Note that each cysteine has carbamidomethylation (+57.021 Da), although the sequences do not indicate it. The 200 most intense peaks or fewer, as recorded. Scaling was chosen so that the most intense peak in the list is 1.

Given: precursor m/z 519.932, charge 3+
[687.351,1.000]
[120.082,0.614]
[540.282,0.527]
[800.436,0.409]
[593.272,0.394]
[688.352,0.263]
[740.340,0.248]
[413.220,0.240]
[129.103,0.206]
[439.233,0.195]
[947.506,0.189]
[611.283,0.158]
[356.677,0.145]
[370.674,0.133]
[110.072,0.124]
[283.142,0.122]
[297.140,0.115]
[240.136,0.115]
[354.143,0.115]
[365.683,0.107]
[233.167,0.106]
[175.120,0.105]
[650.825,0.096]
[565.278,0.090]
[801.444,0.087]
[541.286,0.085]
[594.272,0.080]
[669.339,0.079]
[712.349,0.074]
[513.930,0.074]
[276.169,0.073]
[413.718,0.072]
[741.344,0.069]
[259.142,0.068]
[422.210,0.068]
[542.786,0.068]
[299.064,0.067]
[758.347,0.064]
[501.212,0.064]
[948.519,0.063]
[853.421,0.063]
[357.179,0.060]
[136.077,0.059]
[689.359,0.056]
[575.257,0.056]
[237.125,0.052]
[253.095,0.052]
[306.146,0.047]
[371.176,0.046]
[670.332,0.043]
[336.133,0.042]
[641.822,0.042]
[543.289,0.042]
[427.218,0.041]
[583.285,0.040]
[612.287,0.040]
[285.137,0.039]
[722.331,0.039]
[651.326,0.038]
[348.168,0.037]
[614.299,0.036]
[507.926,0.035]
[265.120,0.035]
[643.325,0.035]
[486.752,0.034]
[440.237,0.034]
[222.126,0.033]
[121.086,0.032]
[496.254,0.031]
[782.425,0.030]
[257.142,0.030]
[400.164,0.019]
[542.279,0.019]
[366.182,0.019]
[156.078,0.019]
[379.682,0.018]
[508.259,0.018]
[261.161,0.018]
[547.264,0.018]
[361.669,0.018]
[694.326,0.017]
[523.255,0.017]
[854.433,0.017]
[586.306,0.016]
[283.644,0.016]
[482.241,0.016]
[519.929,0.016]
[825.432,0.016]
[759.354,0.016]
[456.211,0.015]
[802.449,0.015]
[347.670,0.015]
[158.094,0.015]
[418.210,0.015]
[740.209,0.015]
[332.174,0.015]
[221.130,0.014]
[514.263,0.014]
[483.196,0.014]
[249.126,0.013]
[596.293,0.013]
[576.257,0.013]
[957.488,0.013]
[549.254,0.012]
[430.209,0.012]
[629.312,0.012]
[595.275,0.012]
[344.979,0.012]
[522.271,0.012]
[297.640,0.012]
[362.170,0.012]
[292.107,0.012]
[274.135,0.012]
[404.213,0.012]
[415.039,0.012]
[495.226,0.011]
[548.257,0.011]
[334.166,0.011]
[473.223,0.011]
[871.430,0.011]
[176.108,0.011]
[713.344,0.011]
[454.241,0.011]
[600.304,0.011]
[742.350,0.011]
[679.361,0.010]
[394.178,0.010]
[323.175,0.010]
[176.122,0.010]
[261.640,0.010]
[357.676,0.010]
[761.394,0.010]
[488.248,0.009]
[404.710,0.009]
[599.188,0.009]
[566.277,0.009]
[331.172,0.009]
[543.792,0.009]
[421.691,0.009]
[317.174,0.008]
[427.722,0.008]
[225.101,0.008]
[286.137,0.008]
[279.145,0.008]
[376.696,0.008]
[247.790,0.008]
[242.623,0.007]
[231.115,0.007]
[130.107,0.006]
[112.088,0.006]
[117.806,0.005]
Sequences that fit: {"EKTDHFIFTYTR": "99%"}
Mods: none; Elemental formula: C72H104N18O21; Calculated monoisotopic mass: 1556.7623 Da; Share of listed intensity explained: 75%; Bonds covered: 10 of 11; Source protein: Leucine-rich repeat-containing protein 42 (LRRC42, Q9Y546); Residues: 67-78; Taxon: Homo sapiens; Precursor neutral mass: 1556.774 Da; Order not shown by the fragments: E1-K2
Assigned peaks:
  175.120 y1 +R
  276.169 y2 +T
  439.233 y3 +Y
  540.282 y4 +T
  687.351 y5 +F
  800.436 y6 +I
  947.506 y7 +F
  542.786 y8^2+ +H
  600.304 y9^2+ +D
  650.825 y10^2+ +T
  611.283 b5
  306.146 b5^2+
  758.347 b6 +F
  379.682 b6^2+
  871.430 b7 +I
  158.094 y1-NH3
  259.142 y2-NH3
  422.210 y3-NH3
  522.271 y4-H2O
  523.255 y4-NH3
  261.640 y4-H2O^2+
  669.339 y5-H2O
  782.425 y6-H2O
  641.822 y10-H2O^2+
  240.136 b2-H2O
  456.211 b4-H2O
  593.272 b5-H2O
  297.140 b5-H2O^2+
  740.340 b6-H2O
  370.674 b6-H2O^2+
  853.421 b7-H2O
  427.218 b7-H2O^2+
  583.285 a5
  513.930 precursor-H2O^3+
  519.929 precursor^3+
  221.130 int. FT-CO
  225.101 int. DH-CO
  231.115 int. FT-H2O
  233.167 int. FI-CO
  237.125 int. TY-CO
  249.126 int. FT
  253.095 int. DH
  257.142 int. HF-CO
  261.161 int. FI
  265.120 int. TY
  285.137 int. HF
  336.133 int. TDH-H2O
  354.143 int. TDH
  400.164 int. DHF
  482.241 int. KTDH
  501.212 int. TDHF
  110.072 immonium H
  112.088 immonium R-NH3
  120.082 immonium F
  136.077 immonium Y
  121.086 immonium F M+1
  176.122 y1 M+1
  286.137 int. HF M+1
  297.640 b5-H2O^2+ M+1
  371.176 b6-H2O^2+ M+1
  427.722 b7-H2O^2+ M+1
  440.237 y3 M+1
  514.263 precursor-H2O^3+ M+1
  541.286 y4 M+1
  543.289 y8^2+ M+1
  543.792 y8^2+ M+2
  594.272 b5-H2O M+1
  595.275 b5-H2O M+2
  612.287 b5 M+1
  651.326 y10^2+ M+1
  688.352 y5 M+1
  689.359 y5 M+2
  741.344 b6-H2O M+1
  742.350 b6-H2O M+2
  759.354 b6 M+1
  801.444 y6 M+1
  802.449 y6 M+2

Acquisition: Material from Homo sapiens was analysed. Peptides were produced with trypsin as the protease. The fragmentation method was HCD.